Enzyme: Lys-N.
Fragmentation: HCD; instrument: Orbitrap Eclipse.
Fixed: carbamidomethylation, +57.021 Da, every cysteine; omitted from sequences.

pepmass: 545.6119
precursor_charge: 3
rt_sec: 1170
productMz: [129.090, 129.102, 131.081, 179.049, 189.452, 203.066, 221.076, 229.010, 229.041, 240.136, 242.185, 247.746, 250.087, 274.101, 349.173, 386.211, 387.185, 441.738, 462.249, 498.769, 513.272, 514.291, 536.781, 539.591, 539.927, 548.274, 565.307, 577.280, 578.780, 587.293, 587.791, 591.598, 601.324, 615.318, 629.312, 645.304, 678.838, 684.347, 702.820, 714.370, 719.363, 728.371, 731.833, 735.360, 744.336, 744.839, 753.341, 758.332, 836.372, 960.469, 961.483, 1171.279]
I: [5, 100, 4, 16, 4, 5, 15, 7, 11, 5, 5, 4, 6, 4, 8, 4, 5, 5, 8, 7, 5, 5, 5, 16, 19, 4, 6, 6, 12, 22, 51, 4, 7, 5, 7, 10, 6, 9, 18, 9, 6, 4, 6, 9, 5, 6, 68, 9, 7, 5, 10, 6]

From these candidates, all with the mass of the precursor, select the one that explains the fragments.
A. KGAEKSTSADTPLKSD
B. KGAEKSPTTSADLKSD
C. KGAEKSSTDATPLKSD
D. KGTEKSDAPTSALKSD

KGAEKSPTTSADLKSD, labeled B. Ion types: b and y; matched: 7 for A, 9 for B, 7 for C and 4 for D.

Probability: 99%
Peak assignments:
y2-H2O+	203.066
y2+	221.076
b3-NH3+	240.136
int. SAD	274.101
y3+	349.173
b4+	386.211
int. SPTT	387.185
b9-H2O++	441.738
y4+	462.249
b5+	514.291
p-NH3+++	539.927
y5+	577.280
b12-NH3++	578.780
b12++	587.293
b6+	601.324
y7+	735.360